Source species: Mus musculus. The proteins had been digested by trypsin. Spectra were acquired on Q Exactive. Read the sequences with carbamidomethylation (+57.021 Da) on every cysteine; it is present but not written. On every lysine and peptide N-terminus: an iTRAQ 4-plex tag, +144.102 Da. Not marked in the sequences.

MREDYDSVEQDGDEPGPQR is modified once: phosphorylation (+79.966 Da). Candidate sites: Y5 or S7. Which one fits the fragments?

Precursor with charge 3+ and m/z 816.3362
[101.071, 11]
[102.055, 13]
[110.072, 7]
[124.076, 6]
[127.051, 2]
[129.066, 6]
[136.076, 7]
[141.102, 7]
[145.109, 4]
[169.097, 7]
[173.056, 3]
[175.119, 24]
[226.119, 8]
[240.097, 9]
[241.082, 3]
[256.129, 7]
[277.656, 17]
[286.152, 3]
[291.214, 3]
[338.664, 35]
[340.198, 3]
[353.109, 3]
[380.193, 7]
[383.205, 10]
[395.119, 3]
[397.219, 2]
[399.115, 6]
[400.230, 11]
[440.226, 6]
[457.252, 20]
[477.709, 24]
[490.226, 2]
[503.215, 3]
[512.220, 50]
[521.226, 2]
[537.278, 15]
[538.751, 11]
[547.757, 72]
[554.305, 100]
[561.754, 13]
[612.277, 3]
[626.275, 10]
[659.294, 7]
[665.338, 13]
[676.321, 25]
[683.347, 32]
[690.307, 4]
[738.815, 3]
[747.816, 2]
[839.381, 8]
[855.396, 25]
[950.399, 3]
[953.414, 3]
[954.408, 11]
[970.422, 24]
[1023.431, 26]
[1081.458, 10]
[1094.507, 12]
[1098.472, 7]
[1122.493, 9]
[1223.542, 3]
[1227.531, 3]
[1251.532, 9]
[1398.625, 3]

Fits S7, not Y5: b6++ at 477.709, b5 at 839.381 and b6 at 954.408. The modification lies on S7, hence MREDYDS[+79.9663]VEQDGDEPGPQR.

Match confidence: 0.99
Assignments:
imm Q	101.07
imm E	102.06
imm Y	136.08
tag ion	145.11
int(DG)	173.06
y1	175.12
int(PQ)	226.12
y5++	277.66
y2-NH3	286.15
b4++	338.66
int(PGPQ)	380.19
y3-NH3	383.21
y3	400.23
y4-NH3	440.23
y4	457.25
b6++	477.71
b7-H3PO4++	512.22
y5-NH3	537.28
y5	554.31
b8-H3PO4++	561.75
b9-H3PO4++	626.28
b4-NH3	659.29
y6-H2O	665.34
b4	676.32
y6	683.35
b10-H3PO4++	690.31
b11-H3PO4++	747.82
b5	839.38
y8	855.40
b6	954.41
y9	970.42
b7-H3PO4	1023.43
y10-NH3	1081.46
y10	1098.47
b8-H3PO4	1122.49
y11	1227.53
b9-H3PO4	1251.53